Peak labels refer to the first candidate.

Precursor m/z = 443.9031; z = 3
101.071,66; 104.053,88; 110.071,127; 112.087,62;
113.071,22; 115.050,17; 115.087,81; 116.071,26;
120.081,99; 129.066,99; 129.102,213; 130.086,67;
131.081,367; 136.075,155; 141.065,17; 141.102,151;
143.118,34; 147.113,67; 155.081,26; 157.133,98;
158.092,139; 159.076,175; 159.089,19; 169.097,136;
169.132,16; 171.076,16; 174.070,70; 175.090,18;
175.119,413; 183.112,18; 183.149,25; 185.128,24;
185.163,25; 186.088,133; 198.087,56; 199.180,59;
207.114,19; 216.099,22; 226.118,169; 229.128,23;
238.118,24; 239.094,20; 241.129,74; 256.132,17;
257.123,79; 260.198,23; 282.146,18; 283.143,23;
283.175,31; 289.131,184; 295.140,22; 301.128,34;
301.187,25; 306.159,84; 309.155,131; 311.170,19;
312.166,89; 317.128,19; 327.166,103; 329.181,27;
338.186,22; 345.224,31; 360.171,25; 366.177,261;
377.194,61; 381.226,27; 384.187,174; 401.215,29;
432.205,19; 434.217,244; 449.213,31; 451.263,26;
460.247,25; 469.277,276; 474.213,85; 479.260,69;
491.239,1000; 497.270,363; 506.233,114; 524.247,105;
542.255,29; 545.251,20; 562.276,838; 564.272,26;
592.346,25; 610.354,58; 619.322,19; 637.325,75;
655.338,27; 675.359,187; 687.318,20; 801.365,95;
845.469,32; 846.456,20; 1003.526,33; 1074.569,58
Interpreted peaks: 175.119 (y1 +R), 306.159 (y2 +M), 377.194 (y3 +A), 434.217 (y4 +G), 491.239 (y5 +G), 562.276 (y6 +A), 675.359 (y7 +I), 338.186 (y7²⁺), 845.469 (y9 +GI), 1003.526 (y11 +GT), 1074.569 (y12 +A), 159.076 (b2 +SA), 256.132 (b3 +P), 327.166 (b4 +A), 384.187 (b5 +G), 542.255 (b7 +TG), 655.338 (b8 +I), 158.092 (y1-NH3), 289.131 (y2-NH3), 360.171 (y3-NH3), 474.213 (y5-NH3), 545.251 (y6-NH3), 141.065 (b2-H2O), 238.118 (b3-H2O), 309.155 (b4-H2O), 366.177 (b5-H2O), 524.247 (b7-H2O), 637.325 (b8-H2O), 131.081 (a2), 101.071 (internal-AG-CO), 115.050 (internal-GG), 129.066 (internal-AG), 141.102 (internal-AP-CO), 157.133 (internal-IA-CO), 169.097 (internal-AP), 185.128 (internal-IA), 186.088 (internal-AGG), 198.087 (internal-GTG-H2O), 216.099 (internal-GTG), 226.118 (internal-PAG), 257.123 (internal-AGGA), 317.128 (internal-GGAM), 329.181 (internal-GTGI), 497.270 (internal-PAGTGI), 104.053 (immonium M), 112.087 (immonium R-NH3)
Rank 1: SAPAGTGIIAGGAMR - 99%
Modified residues: none
Precursor error: +0.3 ppm
Bond coverage: 13 of 14
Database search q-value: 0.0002
Protein match: Small ribosomal subunit protein uS5 (rpsE, A0A1I7NCP8)
Position in protein: 108-122
Observed mass: 1328.687 Da
Residues the ladder does not order: S1-A2

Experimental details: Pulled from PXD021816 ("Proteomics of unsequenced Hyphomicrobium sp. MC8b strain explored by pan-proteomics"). Source organism: Hyphomicrobium sp. MC8b. Sample details: strain: MC8b; material: cells; medium: mineral minimal medium; time: exponential phase; genome: PRJEB40967. Protease for the digest: trypsin. The experiment used Q Exactive HF as its mass spectrometer.